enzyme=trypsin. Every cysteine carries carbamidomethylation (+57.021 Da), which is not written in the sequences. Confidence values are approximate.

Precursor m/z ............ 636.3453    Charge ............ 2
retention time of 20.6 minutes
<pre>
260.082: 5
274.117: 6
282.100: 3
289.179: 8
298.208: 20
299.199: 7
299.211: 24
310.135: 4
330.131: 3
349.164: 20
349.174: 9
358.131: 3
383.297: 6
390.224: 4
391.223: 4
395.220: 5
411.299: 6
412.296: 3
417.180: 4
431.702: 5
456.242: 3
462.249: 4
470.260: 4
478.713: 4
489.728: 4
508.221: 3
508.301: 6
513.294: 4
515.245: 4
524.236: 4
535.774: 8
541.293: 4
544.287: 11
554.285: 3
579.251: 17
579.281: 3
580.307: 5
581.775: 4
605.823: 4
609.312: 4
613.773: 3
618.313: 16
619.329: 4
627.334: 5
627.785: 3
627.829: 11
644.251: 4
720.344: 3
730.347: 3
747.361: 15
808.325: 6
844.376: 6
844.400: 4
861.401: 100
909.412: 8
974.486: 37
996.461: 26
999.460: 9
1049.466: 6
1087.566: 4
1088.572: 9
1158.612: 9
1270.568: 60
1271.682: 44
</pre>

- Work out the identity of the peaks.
  618.313 [y6], 747.361 [y7 +E], 861.401 [y8 +N], 974.486 [y9 +I], 1087.566 [y10 +L], 544.287 [y10^2], 1158.612 [y11 +A], 298.208 [b3 +IAL], 411.299 [b4 +I], 844.376 [y8-NH3], 535.774 [y10-NH3^2], 508.301 [b5-NH3], 383.297 [a4], 627.334 [prec-H2O^2], 627.829 [prec-NH3^2], 1271.682 [prec], 358.131 [internal NEN], 470.260 [internal LINE]

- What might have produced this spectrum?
  IALINENSQAAK (prob. 99%)

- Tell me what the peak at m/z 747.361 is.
  Ion y7 is the peak at m/z 747.361: the last 7 residues (ENSQAAK), charge 1+.